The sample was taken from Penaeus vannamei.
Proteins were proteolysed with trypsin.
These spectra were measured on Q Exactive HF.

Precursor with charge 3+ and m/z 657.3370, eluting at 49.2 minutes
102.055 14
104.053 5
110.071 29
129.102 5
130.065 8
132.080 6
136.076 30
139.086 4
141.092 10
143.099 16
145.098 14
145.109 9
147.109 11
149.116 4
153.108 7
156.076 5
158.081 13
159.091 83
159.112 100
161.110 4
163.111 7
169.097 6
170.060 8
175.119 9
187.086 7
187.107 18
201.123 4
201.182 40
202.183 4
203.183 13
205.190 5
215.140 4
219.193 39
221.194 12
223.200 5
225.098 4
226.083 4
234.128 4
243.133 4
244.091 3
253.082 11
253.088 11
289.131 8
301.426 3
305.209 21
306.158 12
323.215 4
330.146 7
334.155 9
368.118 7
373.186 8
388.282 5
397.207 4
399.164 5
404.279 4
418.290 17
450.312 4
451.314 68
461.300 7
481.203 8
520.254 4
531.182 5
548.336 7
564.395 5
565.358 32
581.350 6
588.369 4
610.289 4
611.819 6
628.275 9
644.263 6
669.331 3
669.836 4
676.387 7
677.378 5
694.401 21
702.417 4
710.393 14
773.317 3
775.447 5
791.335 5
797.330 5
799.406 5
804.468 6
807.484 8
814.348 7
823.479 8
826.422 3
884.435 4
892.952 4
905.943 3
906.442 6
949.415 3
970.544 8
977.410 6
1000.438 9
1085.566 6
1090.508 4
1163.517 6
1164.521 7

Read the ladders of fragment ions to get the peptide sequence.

A neutral mass of 1968.989 Da follows from the precursor at m/z 657.3370 with charge 3+.

y ladder (C-terminus first), start = water + proton (19.018):
y1 451.314: +432.296 = K(+304.21)
y2 565.358: +114.044 = N
y3 694.401: +129.043 = E
y4 807.484: +113.083 = L/I
y5 970.544: +163.060 = Y
y6 1085.566: +115.022 = D
End of the y ladder to MH+: 884.43 = an unresolved gap

b ladder, starting at 1.007 for a proton, read from the N-terminus:
b2 187.107: +186.100 = maybe S + V; order not shown
b3 373.186: +186.079 = W
b4 520.254: +147.068 = F
b(n) 1000.438: +480.184 = an unresolved gap
b(n) 1163.517: +163.079 = Y

From b 520.254, y 1085.566 and the neutral mass: 365.18 = an unresolved gap

From these steps alone: [186.100]WF[365.18]DYLENK(itraq8). Any L could be I.

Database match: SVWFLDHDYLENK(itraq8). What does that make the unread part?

186.100 Da is SV, whose residues add up to 186.100.
365.18 Da is LDH, whose residues add up to 365.170.
The whole peptide comes to 1968.989 Da, against 1968.989 measured.

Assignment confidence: 0.99
Matched peaks:
imm E 102.055
imm H 110.071
imm Y 136.076
imm W 159.091
a2 159.112
b2-18 169.097
b2 187.107
internal LE-28 215.140
internal EN-18 226.083
internal LE 243.133
internal EN 244.091
cleaved tag 305.209
internal WF-28 306.158
internal WF 334.155
internal DHD 368.118
b3 373.186
y1 451.314
internal LDHD 481.203
b4 520.254
internal DHDY 531.182
y2-17 548.336
y2 565.358
y7(2+) 611.819
y8(2+) 669.331
y8(2+) iso1 669.836
y3-18 676.387
y3-17 677.378
y3 694.401
y10(2+) 799.406
y4 807.484
y5 970.544
b8 1000.438
y6 1085.566
b9 1163.517
b9 iso1 1164.521